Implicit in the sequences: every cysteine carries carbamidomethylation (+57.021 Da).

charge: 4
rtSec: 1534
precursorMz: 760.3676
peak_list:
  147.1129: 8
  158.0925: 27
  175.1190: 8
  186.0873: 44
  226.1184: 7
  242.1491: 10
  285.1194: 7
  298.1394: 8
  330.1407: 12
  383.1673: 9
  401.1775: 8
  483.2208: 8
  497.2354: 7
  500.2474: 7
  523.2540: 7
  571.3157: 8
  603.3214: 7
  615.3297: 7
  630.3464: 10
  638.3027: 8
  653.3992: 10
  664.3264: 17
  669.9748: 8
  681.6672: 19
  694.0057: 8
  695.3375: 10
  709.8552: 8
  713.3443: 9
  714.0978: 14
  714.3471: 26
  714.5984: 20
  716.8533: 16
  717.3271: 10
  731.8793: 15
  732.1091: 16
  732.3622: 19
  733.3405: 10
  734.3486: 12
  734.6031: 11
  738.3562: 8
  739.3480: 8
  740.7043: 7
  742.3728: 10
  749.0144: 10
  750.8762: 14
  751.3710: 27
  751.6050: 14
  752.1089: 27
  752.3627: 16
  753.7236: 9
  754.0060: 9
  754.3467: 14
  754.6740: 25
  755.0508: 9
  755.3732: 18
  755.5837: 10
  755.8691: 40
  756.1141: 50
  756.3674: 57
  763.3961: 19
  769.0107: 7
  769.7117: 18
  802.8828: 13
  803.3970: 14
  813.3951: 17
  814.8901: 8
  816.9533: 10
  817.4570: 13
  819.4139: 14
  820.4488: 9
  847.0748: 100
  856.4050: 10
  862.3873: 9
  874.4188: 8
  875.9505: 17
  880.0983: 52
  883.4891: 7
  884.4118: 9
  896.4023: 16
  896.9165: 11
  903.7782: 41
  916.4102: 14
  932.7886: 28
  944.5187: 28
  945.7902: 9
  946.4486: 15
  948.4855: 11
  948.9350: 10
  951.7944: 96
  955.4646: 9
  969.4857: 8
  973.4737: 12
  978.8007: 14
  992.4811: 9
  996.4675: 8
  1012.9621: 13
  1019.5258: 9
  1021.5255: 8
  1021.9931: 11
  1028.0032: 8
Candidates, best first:
- NAGSAVTMSDEHANKPAESPTSVLEKPDR 0.90
Modifications: none
Formula: C125H204N38O48S
Monoisotopic mass: 3037.4411 Da
Backbone bonds with an ion: 11 of 28
Ion assignments:
- 847.07: y23^3
- 951.79: y27^3
- 756.37: precursor-NH3^4 13C
- 880.10: y24^3
- 756.11: precursor-NH3^4
- 186.09: b2
- 903.78: y25^3
- 755.87: precursor-H2O^4
- 932.79: y26^3
- 158.09: a2
- 714.35: y27^4 13C
- 714.60: y27^4 13C2
- 763.40: y14^2
- 769.71: y21^3
- 875.95: y16-NH3^2
- 813.40: y22^3
- 714.10: y27^4
- 330.14: b4
- 383.17: b5-H2O
- 571.32: y10^2
- 175.12: y1
- 483.22: b6-NH3
- 298.14: int(PAE)
- 401.18: b5
- 500.25: b6
- 740.70: y20^3

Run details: Sample details: run type: standard. Frag. method: HCD. Source: synthetic peptides.